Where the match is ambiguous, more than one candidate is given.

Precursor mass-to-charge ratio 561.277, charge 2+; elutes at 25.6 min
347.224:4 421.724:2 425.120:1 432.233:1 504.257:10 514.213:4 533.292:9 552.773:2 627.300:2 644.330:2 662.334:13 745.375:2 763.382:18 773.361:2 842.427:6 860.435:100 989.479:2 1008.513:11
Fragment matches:
mz,ion
347.224,y3
504.257,y9²⁺
514.213,PTEGE internal
533.292,y5
627.300,PTEGEL internal
644.330,y6-H2O
662.334,y6
745.375,y7-H2O
763.382,y7
842.427,y8-H2O
860.435,y8
Sequence: GGFPTEGELSK, 0.99
PTMs: none
Formula: C49H76N12O18
Theoretical neutral mass: 1120.5401 Da
From protein: GntR-family transcriptional regulator (CCNA_00824, A0A0H3C5M5)
Precursor neutral mass: 1120.539 Da

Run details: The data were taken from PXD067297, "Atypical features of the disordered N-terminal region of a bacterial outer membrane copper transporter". Material from Caulobacter vibrioides NA1000 was analysed. Sample conditions: strain: NA1000; medium: PYE. Proteins were cut into peptides with trypsin. Acquisition was done on timsTOF Pro.